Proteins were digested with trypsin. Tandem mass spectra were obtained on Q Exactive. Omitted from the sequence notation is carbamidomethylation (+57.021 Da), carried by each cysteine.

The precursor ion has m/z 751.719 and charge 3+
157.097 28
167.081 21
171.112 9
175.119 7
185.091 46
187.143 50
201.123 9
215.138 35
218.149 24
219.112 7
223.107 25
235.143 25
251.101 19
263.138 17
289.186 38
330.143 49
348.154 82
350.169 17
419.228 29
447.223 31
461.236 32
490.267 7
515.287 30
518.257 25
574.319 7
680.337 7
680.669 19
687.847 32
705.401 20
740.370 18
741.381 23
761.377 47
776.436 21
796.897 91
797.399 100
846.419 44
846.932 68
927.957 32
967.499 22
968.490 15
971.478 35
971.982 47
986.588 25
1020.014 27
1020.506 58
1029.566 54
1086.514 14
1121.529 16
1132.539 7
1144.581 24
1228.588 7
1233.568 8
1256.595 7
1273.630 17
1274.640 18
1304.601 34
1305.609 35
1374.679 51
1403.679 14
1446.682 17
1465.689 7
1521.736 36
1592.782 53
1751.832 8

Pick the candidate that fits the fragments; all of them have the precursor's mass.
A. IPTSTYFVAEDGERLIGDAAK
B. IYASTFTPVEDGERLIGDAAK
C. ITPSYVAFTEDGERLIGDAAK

C fits best. Count of matched b and y ions: 10 for A, 8 for B and 19 for C.

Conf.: high, 99%
What each peak is:
internal PS-28 157.097
internal PS-18 167.081
internal VA 171.112
internal PS 185.091
a2 187.143
y2-17 201.123
b2 215.138
y2 218.149
internal AF 219.112
internal SY-28 223.107
internal YV-28 235.143
internal SY 251.101
internal YV 263.138
y3 289.186
internal PSY-18 330.143
internal PSY 348.154
internal SYV 350.169
internal VAFT 419.228
internal PSYV 447.223
y5 461.236
y10^2 515.287
internal PSYVA 518.257
y6 574.319
y19^3 680.337
y13^2 687.847
y14^2 761.377
y15^2 796.897
y15^2 M+1 797.399
y16^2 846.419
y17^2 927.957
y18^2 971.478
y18^2 M+1 971.982
y19^2 1020.014
y10 1029.566
y11 1144.581
y12-17 1256.595
y12 1273.630
y12 M+1 1274.640
y13 1374.679
y14 1521.736
y15 1592.782